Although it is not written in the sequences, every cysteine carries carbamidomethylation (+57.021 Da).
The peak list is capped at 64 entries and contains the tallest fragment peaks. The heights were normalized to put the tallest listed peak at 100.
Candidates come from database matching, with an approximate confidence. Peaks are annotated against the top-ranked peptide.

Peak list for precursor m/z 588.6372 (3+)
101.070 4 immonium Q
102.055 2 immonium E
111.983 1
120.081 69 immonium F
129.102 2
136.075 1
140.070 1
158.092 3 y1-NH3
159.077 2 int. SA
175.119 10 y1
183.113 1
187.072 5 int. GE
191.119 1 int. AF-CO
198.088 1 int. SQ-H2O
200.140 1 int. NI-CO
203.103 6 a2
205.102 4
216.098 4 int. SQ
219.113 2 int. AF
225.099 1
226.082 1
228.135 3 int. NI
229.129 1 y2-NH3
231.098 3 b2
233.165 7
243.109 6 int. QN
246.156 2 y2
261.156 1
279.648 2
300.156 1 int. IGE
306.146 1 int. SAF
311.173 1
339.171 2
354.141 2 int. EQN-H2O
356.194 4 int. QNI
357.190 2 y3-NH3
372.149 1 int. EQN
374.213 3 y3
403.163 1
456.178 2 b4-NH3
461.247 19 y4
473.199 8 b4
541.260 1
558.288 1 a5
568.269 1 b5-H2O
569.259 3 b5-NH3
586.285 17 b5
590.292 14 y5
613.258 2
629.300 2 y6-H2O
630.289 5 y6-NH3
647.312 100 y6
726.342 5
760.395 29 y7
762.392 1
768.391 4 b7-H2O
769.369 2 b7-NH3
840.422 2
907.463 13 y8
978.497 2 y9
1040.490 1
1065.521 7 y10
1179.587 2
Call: TEQNILSAFIGESQAR, very high
PTMs: none; Chemical formula: C75H122N22O27; Matched intensity: 90%; Residues the ladder does not order: T1-E2, Q3-N4

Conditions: Protein cleavage by trypsin. Note that the instrument was Q Exactive.